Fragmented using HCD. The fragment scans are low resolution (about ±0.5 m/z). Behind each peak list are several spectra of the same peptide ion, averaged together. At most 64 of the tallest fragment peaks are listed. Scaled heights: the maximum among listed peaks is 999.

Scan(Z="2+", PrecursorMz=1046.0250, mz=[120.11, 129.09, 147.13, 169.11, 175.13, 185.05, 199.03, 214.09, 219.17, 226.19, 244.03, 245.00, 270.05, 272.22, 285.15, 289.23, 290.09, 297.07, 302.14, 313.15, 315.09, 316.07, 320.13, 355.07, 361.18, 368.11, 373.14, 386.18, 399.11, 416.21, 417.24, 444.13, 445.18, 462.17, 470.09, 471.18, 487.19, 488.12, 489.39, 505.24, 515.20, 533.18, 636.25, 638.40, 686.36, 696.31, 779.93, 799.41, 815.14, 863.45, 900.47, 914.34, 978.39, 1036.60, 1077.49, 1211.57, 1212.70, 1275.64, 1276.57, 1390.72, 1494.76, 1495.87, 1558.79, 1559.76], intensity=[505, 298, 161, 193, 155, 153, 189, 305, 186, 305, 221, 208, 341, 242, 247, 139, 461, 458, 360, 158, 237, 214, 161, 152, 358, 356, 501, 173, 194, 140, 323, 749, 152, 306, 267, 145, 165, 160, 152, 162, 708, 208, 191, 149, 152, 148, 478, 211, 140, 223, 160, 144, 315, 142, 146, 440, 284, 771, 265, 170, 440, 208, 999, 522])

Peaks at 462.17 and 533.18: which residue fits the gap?
The peaks are 71.01 apart, matching alanine (A) with residue mass 71.04.

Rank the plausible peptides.
AAFATAPADPTVDLNM[+15.9949]QLTK
P(correct): 99%

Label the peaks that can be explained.
147.13 y1, 489.39 y4, 636.25 y5, 863.45 y7, 978.39 y8, 1077.49 y9, 1275.64 y11, 638.40 y11 2+, 1390.72 y12, 696.31 y12 2+, 1558.79 y14, 779.93 y14 2+, 290.09 b3, 462.17 b5, 533.18 b6, 129.09 y1-H2O, 272.22 b3-H2O, 444.13 b5-H2O, 515.20 b6-H2O, 505.24 a6, 361.18 y3 or b4, 120.11 immonium F, 445.18 b5-H2O isotope, 1276.57 y11 isotope, 1559.76 y14 isotope

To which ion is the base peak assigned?
Identity of m/z 1558.79: y14 - the last 14 residues (PADPTVDLNMQLTK), charge 1+.

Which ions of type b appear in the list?
b3, b5 and b6.

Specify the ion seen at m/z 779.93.
It is y14 2+ at m/z 779.93: the last 14 residues (PADPTVDLNMQLTK), charge 2+.